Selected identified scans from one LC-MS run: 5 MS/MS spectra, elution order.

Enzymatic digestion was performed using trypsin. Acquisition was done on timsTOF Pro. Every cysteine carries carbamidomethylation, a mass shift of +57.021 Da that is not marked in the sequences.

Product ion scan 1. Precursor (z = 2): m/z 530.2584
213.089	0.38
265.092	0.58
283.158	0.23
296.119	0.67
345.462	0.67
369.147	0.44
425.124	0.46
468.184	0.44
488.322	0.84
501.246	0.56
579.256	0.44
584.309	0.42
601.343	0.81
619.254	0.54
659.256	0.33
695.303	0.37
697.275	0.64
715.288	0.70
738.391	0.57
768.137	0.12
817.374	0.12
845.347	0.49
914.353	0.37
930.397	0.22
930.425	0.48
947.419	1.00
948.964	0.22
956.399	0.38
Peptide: LDDDQQAVR [90%]
Peaks accounted for: 584.309 [y5-NH3]; 601.343 [y5]; 697.275 [b6-H2O]; 715.288 [b6]

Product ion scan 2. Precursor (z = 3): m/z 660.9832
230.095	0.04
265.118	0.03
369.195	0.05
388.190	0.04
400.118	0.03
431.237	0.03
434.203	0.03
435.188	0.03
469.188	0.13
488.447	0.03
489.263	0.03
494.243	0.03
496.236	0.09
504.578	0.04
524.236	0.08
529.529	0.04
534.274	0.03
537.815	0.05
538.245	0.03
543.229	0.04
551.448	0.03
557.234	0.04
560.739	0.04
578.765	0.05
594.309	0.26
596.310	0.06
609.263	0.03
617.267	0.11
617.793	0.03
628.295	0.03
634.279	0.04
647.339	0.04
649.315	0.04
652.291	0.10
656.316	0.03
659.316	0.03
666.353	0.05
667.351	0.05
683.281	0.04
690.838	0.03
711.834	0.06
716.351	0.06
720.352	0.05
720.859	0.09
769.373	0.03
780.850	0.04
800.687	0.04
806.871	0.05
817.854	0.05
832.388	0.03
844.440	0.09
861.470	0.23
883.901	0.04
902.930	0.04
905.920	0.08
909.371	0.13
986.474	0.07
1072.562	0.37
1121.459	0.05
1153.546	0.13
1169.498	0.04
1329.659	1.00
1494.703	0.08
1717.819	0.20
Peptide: YTSTAQPCPNPVAPQHGR [90%]
Peaks accounted for: 265.118 [b2]; 369.195 [y3]; 431.237 [y8^2+]; 435.188 [b4-H2O]; 469.188 [internal PCPN]; 496.236 [a5]; 524.236 [b5]; 594.309 [y5]; 634.279 [b6-H2O]; 652.291 [b6]; 806.871 [y15-NH3^2+]; 844.440 [y8-NH3]; 861.470 [y8]; 909.371 [b8]; 1072.562 [y10]; 1329.659 [y12]

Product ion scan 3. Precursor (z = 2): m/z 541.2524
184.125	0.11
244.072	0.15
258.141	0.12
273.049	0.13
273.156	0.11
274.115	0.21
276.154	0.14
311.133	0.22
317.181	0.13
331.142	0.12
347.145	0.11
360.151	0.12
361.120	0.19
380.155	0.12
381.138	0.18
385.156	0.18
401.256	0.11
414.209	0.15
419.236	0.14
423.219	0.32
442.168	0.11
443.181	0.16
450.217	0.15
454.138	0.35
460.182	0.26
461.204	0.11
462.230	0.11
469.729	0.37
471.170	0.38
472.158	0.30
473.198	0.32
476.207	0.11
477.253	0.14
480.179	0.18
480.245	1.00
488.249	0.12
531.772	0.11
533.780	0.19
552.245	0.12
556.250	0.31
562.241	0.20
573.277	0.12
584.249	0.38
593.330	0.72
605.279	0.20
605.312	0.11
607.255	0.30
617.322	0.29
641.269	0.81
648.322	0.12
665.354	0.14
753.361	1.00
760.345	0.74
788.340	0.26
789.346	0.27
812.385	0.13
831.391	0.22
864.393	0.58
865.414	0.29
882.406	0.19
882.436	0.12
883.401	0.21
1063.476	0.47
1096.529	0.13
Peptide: QAECLGFEK [99%]
Peaks accounted for: 258.141 [y2-H2O]; 276.154 [y2]; 311.133 [b3-H2O]; 331.142 [internal CLG]; 361.120 [internal AEC]; 423.219 [y3]; 462.230 [y4-H2O]; 471.170 [b4-H2O]; 472.158 [b4-NH3]; 480.245 [y4]; 584.249 [b5-H2O]; 593.330 [y5]; 641.269 [b6-H2O]; 753.361 [y6]; 788.340 [b7-H2O]; 864.393 [y7-H2O]; 882.406 [y7]

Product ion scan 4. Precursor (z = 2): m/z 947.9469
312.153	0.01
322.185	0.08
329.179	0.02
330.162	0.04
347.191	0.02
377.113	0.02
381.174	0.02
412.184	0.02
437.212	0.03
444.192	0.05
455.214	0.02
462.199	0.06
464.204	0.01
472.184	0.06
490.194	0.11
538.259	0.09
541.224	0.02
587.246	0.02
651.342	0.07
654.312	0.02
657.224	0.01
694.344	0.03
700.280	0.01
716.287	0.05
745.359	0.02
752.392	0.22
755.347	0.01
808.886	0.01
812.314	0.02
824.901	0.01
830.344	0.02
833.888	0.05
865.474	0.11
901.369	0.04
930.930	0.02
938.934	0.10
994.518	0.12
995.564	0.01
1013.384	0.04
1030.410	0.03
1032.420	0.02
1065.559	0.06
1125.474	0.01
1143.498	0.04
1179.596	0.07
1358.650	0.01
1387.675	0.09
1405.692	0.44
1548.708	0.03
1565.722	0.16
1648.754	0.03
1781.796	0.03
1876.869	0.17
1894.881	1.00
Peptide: IDTCPENAEITLTDFR [99%]
Peaks accounted for: 312.153 [b3-H2O]; 322.185 [y2]; 330.162 [b3]; 377.113 [internal DTC]; 412.184 [internal PENA]; 437.212 [y3]; 462.199 [a4]; 472.184 [b4-H2O]; 490.194 [b4]; 538.259 [y4]; 541.224 [internal PENAE]; 587.246 [b5]; 651.342 [y5]; 654.312 [internal PENAEI]; 694.344 [y12-H2O^2+]; 716.287 [b6]; 752.392 [y6]; 812.314 [b7-H2O]; 833.888 [y14^2+]; 865.474 [y7]; 901.369 [b8]; 938.934 [p-H2O^2+]; 994.518 [y8]; 1013.384 [b9-NH3]; 1030.410 [b9]; 1065.559 [y9]; 1125.474 [b10-H2O]; 1143.498 [b10]; 1179.596 [y10]; 1387.675 [y12-H2O]; 1405.692 [y12]; 1548.708 [y13-NH3]; 1565.722 [y13]; 1648.754 [y14-H2O]; 1781.796 [y15]; 1894.881 [p]

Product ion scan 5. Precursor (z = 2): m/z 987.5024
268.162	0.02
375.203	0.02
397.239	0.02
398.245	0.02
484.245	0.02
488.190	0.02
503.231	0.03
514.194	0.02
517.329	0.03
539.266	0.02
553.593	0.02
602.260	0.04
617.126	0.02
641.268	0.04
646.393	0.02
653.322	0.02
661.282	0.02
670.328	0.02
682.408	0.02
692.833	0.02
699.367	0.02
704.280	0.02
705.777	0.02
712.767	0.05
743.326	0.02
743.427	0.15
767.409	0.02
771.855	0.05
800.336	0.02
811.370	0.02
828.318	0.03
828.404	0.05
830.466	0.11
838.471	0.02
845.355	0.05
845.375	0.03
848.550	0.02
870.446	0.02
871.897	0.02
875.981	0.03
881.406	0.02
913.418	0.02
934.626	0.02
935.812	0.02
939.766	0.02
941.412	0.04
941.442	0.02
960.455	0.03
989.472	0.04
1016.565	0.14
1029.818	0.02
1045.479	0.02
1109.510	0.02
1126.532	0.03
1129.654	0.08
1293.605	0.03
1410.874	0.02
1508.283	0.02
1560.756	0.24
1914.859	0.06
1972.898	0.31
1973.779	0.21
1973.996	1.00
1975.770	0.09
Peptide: MGNDLAGWLSVSPETGVIK [90%]
Peaks accounted for: 514.194 [b5-NH3]; 517.329 [y5]; 602.260 [b6]; 641.268 [b7-H2O]; 743.427 [y7]; 830.466 [y8]; 845.355 [b8]; 941.412 [b9-NH3]; 1016.565 [y10]; 1045.479 [b10]; 1126.532 [b11-H2O]; 1129.654 [y11]; 1973.996 [p]